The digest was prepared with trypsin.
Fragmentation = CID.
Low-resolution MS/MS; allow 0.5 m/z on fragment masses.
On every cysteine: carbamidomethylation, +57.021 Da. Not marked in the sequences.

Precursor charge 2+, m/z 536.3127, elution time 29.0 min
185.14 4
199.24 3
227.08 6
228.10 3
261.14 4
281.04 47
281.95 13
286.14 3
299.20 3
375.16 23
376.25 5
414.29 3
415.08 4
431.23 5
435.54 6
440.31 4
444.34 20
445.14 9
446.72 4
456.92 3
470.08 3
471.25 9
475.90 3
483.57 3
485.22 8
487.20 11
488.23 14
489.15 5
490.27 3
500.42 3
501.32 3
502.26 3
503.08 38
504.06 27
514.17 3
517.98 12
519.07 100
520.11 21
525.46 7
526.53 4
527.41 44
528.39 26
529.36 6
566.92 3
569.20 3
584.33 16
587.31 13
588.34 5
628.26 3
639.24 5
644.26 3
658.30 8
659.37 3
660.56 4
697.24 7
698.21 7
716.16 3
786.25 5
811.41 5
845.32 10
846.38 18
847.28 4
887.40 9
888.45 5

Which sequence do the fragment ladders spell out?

The 2+ precursor at m/z 536.3127 corresponds to a neutral mass of 1070.611 Da.

From a start of water plus a proton (19.018), the y ions read from the C-terminal end:
y2 261.14: +242.12 = a gap that could be E + L/I, or K/Q + N
y3 375.16: +114.02 = N
y4 488.23: +113.07 = L/I
y5 587.31: +99.08 = V
y6 658.30: +70.99 = A
y8 887.40: +229.10 = a gap that could be D + N, or K/Q + T
From the last y ion to the intact peptide (MH+): 184.22 = a gap that could be A + L/I, or P + S

b-ion ladder, read starting at the N-terminus, from a single proton (1.007):
b2 185.14: +184.13 = a gap that could be A + L/I, or P + S
b3 286.14: +101.00 = T
b4 414.29: +128.15 = K/Q
b5 485.22: +70.93 = A
b6 584.33: +99.11 = V
b8 811.41: +227.08 = a gap that could be A + R, or K/Q + V, or L/I + N
MH+ minus water minus the last b ion: 242.20 = a gap that could be E + L/I, or K/Q + N

Putting the steps together: (184.13 Da)T(K/Q)AVLN(242.12 Da). This is not a full sequence. L = Leu or Ile.

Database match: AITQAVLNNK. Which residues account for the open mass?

AI accounts for the 184.13 gap (calc. 184.121).
NK accounts for the 242.12 gap (calc. 242.138).
Total: 1070.608 Da calculated, 1070.611 Da from the precursor.

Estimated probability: 99%
Peak annotations: 185.14: b2, 261.14: y2, 286.14: b3, 375.16: y3, 376.25: y3 isotope, 414.29: b4, 444.34: y8++, 471.25: y4-NH3, 485.22: b5, 488.23: y4, 489.15: y4 isotope, 527.41: precursor-H2O++, 584.33: b6, 587.31: y5, 588.34: y5 isotope, 658.30: y6, 659.37: y6 isotope, 811.41: b8, 887.40: y8, 888.45: y8 isotope